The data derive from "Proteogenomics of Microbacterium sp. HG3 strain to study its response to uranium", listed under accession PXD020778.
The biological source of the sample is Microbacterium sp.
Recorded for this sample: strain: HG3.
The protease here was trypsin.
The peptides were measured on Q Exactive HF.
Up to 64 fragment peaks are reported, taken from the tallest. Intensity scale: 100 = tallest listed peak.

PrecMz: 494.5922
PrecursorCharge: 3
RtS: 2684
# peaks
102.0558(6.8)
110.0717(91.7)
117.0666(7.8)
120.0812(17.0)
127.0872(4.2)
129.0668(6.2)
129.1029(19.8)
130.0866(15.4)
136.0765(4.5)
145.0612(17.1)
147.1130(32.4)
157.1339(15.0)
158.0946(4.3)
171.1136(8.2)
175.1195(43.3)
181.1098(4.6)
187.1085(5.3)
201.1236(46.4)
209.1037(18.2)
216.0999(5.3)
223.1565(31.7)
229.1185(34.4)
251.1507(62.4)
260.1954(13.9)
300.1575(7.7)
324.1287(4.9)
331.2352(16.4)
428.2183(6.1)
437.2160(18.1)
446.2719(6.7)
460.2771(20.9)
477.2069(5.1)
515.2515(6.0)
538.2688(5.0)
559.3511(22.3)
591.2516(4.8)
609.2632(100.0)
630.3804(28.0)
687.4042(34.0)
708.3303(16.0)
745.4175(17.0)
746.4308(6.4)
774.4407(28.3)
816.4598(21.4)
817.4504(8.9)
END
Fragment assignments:
m/z 147.1130: y1
m/z 260.1954: y2
m/z 331.2352: y3
m/z 460.2771: y4
m/z 559.3511: y5
m/z 630.3804: y6
m/z 687.4042: y7
m/z 774.4407: y8
m/z 251.1507: b2
m/z 437.2160: b4
m/z 609.2632: b6
m/z 708.3303: b7
m/z 129.1029: y1-H2O
m/z 130.0866: y1-NH3
m/z 591.2516: b6-H2O
m/z 223.1565: a2
m/z 117.0666: int. SG-CO
m/z 129.0668: int. GA
m/z 145.0612: int. SG
m/z 171.1136: int. AV
m/z 187.1085: int. VS
m/z 201.1236: int. VE-CO
m/z 216.0999: int. SGA
m/z 229.1185: int. VE
m/z 300.1575: int. LAD
m/z 102.0558: imm. E
m/z 110.0717: imm. H
Best hit: HLADGDVSGAVEALK
ID confidence: 99%
PTMs: none; Intensity explained: 78%; Cleavages seen: 11 of 14; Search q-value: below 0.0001; Neutral mass: 1480.755 Da; Residues whose order the peaks leave open: H1-L2, A3-D4, G5-D6